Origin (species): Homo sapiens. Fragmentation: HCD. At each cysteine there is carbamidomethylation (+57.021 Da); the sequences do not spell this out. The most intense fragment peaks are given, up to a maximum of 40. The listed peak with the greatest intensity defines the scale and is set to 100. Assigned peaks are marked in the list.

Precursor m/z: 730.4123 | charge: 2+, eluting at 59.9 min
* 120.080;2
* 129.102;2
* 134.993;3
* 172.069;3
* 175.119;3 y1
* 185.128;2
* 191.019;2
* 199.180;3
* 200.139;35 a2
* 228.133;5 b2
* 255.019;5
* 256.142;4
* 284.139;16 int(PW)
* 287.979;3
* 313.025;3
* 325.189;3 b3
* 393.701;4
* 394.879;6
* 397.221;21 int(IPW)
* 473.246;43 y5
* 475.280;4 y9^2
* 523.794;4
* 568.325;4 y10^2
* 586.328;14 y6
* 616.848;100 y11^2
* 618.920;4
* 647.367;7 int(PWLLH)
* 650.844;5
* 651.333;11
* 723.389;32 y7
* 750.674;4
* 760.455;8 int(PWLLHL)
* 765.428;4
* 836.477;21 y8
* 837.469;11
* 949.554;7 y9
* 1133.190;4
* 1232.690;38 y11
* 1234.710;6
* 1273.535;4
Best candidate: NIPWLLHLPGSGR
Posterior probability: 0.99
PTMs: none
Monoisotopic mass: 1458.8096 Da
Mass error: +0.3 ppm
Bond coverage: 8 of 12
Protein's organism: Homo sapiens
Neutral mass: 1458.810 Da
Order taken from the database: N1-I2, P9-G12